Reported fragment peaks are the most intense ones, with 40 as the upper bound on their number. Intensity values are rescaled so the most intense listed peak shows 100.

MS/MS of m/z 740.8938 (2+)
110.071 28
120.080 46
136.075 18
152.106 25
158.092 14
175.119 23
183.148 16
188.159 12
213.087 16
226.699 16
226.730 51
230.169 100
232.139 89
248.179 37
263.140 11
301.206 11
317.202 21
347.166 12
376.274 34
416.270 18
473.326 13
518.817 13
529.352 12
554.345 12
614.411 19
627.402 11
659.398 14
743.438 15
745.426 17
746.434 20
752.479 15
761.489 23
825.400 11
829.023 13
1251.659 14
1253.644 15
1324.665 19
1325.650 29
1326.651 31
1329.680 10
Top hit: (tmt)-SVIESLFEDGR [firm, 99%]
PTMs: a TMT 6/10/11-plex tag on the N-terminus
Monoisotopic mass: 1479.7772 Da
Error: -2.8 ppm
Intensity explained: 38%
Bond coverage: 7 of 10
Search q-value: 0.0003
Observed mass: 1479.773 Da
Stretches of unproven order: E4-S5, L6-E8
Peak annotations: 230.169 [tag ion], 232.139 [y2+], 120.080 [F immonium], 175.119 [y1+], 317.202 [b1+], 416.270 [b2+], 745.426 [b5+], 158.092 [y1-NH3+], 347.166 [y3+], 529.352 [b3+]

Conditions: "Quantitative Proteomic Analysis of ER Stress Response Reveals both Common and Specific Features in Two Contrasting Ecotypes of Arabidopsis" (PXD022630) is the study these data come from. The sample material stems from Arabidopsis thaliana. The sample: material: whole seedlings. Protease: trypsin. Fragment spectra were generated by HCD and measured on Q Exactive.